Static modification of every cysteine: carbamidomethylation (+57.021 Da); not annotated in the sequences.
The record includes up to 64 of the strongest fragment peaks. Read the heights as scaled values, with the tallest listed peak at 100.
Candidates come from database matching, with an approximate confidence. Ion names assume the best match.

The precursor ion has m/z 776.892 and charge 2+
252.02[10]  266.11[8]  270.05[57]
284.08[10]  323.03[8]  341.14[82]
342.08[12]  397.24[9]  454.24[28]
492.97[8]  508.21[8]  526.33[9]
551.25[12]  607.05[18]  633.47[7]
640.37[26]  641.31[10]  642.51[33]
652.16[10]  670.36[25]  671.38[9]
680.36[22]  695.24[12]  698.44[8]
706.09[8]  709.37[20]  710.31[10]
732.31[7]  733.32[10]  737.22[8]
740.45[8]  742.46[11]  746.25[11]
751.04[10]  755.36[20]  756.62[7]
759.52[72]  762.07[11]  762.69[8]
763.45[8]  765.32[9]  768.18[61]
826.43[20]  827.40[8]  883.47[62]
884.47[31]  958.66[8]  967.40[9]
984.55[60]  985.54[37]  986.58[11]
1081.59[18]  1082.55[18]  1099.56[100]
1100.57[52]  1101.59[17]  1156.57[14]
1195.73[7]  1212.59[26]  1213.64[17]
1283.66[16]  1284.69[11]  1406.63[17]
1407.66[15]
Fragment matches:
  284.08 y2
  397.24 y3
  526.33 y4
  640.37 y5
  826.43 y6
  883.47 y7
  984.55 y8
  492.97 y8(2+)
  1099.56 y9
  1212.59 y10
  607.05 y10(2+)
  1283.66 y11
  642.51 y11(2+)
  270.05 b2
  341.14 b3
  454.24 b4
  670.36 b6
  1156.57 b10
  1406.63 b12
  266.11 y2-18
  508.21 y4-18
  1195.73 y10-17
  633.47 y11-18(2+)
  551.25 b5-18
  709.37 b7-18
  768.18 precursor-18(2+)
  641.31 y5 M+1
  671.38 b6 M+1
  827.40 y6 M+1
  884.47 y7 M+1
  985.54 y8 M+1
  1100.57 y9 M+1
  1213.64 y10 M+1
  1284.69 y11 M+1
  1407.66 b12 M+1
Peptide call: (+27.99)-LQALDTGWNELHK, 80%
Neutral mass: 1551.769 Da

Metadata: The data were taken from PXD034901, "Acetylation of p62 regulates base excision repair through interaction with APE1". Organism: Homo sapiens. Experimental condition: material: cells; genotype: Flag-p62 K264Q (acetylation-mimic) expression; treatment: pull-down bait Flag-p62-K264Q; extract: Flag-M2 affinity purification. The protease used was trypsin. Instrument: LTQ Orbitrap Elite, CID. Fragment tolerance: 0.5 m/z.